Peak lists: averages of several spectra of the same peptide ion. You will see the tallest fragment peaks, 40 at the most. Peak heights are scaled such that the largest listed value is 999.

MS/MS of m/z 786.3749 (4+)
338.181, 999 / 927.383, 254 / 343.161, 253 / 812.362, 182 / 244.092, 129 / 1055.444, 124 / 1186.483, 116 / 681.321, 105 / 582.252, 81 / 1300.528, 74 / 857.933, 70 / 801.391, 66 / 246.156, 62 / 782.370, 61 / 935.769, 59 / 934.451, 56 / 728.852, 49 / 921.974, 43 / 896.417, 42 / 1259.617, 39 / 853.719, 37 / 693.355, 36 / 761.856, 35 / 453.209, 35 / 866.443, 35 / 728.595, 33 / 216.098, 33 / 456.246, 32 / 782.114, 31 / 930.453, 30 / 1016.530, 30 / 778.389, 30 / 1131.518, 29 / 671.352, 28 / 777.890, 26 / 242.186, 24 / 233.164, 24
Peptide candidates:
* VDQLKSDQSRLDSELKNMQDMVEDYR (firm)
Theoretical neutral mass: 3141.4707 Da; Intensity explained: 85%; Source protein: Keratin, type II cytoskeletal 1 (KRT1, P04264); Stretches of unproven order: V1-Q3, S6-D12, S13-E14, Y25-R26
Explained peaks: 338.181 is y_2 +YR, 453.209 is y_3 +D, 582.252 is y_4 +E, 681.321 is y_5 +V, 812.362 is y_6 +M, 927.383 is y_7 +D, 1055.444 is y_8 +Q, 1186.483 is y_9 +M, 1300.528 is y_10 +N, 853.719 is y_21^3+, 896.417 is y_22^3+ +K, 343.161 is b_3 +VDQ, 456.246 is b_4 +L, 693.355 is b_12^2+, 801.391 is b_14^2+ +SE, 857.933 is b_15^2+ +L, 921.974 is b_16^2+ +K, 935.769 is b_24^3+, 782.114 is prec-NH3^4+, 216.098 is internal QS, 242.186 is internal LK, 244.092 is internal DQ, 782.370 is prec-NH3^4+ 13C

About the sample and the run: In terms of species, the sample is from Homo sapiens. Spectra were acquired by HCD fragmentation.